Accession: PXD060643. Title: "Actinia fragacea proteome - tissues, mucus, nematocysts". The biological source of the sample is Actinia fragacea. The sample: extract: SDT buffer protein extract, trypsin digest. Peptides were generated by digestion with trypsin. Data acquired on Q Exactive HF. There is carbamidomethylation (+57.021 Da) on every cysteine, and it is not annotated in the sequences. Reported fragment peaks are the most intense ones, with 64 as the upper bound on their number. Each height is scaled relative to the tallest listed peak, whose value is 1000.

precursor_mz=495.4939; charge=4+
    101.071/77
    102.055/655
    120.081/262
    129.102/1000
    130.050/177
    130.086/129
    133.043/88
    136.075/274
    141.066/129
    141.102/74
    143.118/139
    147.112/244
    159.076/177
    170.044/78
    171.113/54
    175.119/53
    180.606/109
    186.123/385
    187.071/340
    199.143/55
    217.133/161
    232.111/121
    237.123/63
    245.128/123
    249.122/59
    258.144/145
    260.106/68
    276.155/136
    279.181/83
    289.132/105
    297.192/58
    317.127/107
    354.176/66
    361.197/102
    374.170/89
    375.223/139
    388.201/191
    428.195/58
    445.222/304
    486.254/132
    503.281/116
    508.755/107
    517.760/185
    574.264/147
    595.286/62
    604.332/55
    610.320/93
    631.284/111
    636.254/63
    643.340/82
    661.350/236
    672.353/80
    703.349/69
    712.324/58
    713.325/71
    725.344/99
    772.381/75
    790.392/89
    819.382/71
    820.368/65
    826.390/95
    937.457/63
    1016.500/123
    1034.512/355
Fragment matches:
101.071  imm Q
102.055  imm E
120.081  imm F
129.102  y1-H2O
130.086  y1-NH3
133.043  imm C(cam)
141.066  internal-GT-H2O
147.112  y1
159.076  internal-GT
186.123  internal-GK
187.071  internal-GE
217.133  internal-PF-CO
232.111  internal-CV-CO
245.128  internal-PF
258.144  y2-H2O
260.106  internal-CV
276.155  y2
289.132  b2
317.127  internal-CVG
374.170  internal-PFE
375.223  y3
388.201  b3
428.195  b4-NH3
445.222  b4
486.254  y4-NH3
503.281  y4
508.755  y9-H2O(2+)
517.760  y9(2+)
574.264  b5
595.286  b11(2+)
604.332  y5
610.320  y11(2+)
631.284  b6
643.340  y6-H2O
661.350  y6
703.349  y13(2+)
772.381  y7-H2O
790.392  y7
937.457  y8
1016.500  y9-H2O
1034.512  y9
Peptide: KCVGEGEGKPFEGTQVEK
Est. probability: 0.99
Lower-ranked matches: none
Calculated mass: 1977.9466 Da
Share of listed intensity explained: 78%
Bond coverage: 15 of 17
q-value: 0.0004
Observed mass: 1977.946 Da
Order not fixed by the main ion series: K1-C2, G8-K9